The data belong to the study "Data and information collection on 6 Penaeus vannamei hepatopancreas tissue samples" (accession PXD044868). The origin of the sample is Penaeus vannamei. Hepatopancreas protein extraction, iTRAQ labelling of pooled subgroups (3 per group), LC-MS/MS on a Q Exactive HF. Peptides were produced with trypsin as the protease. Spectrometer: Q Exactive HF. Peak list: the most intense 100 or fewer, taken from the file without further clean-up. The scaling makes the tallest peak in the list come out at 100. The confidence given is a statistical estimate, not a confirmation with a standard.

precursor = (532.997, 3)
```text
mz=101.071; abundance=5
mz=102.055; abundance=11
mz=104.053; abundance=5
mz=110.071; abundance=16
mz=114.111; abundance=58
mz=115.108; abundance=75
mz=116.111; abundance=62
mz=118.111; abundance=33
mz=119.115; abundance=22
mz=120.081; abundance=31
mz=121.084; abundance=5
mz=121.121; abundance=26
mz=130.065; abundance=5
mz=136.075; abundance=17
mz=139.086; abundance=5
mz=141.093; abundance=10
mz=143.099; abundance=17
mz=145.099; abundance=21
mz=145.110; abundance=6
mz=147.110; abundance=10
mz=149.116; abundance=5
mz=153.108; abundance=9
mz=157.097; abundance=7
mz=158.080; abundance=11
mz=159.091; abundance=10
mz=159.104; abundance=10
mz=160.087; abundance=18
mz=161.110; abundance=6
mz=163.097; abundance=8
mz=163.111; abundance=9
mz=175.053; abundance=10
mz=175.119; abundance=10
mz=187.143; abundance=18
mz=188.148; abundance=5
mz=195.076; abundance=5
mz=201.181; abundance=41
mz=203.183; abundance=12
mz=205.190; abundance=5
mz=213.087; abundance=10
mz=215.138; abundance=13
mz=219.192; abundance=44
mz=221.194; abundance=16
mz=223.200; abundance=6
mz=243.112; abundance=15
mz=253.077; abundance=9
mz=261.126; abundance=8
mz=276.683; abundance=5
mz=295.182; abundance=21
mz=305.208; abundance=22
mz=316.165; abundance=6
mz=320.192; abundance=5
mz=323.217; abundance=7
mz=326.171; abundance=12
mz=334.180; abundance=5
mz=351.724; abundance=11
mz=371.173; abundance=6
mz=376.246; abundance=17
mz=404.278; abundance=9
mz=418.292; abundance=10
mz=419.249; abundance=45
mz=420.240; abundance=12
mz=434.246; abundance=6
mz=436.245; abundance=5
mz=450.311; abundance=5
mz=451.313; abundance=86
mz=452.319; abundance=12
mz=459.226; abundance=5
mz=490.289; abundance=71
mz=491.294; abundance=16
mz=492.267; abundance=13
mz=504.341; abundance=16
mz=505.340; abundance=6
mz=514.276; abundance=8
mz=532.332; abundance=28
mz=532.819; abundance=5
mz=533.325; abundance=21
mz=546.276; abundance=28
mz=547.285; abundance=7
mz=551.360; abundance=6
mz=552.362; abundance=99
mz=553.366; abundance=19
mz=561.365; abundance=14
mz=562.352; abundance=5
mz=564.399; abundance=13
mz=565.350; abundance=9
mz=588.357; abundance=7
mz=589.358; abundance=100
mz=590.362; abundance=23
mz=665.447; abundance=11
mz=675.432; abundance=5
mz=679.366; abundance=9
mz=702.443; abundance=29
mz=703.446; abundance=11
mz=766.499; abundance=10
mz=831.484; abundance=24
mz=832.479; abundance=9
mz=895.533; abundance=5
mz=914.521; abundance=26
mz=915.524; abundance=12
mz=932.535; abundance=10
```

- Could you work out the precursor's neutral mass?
  1595.969 Da, which is the difference m/z − 1.00728 multiplied by 3.

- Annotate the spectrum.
  Imm-E 102.055
reporter ion 114.111
reporter ion 115.108
reporter ion 116.111
reporter ion 118.111
reporter ion 119.115
reporter ion 121.121
y2^2 276.683
b1 376.246
y1 451.313
y1 isotope 452.319
b2 490.289
b2 isotope 491.294
y2 552.362
y2 isotope 553.366
a3 561.365
b3 589.358
b3 isotope 590.362
y3 665.447
b4 702.443
b4 isotope 703.446
y4 766.499
b5 831.484
y5 895.533
b6-18 914.521
b6-18 isotope 915.524
b6 932.535

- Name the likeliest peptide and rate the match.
  (itraq8)-ANVLETITK(itraq8) (confidence 0.99)

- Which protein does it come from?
  Putative connectin-like (C7M84_010116, A0A3R7SR67), residues 198 to 206.

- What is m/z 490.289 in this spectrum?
  Assignment for m/z 490.289: b2, i.e. the first 2 residues (AN), charge 1+.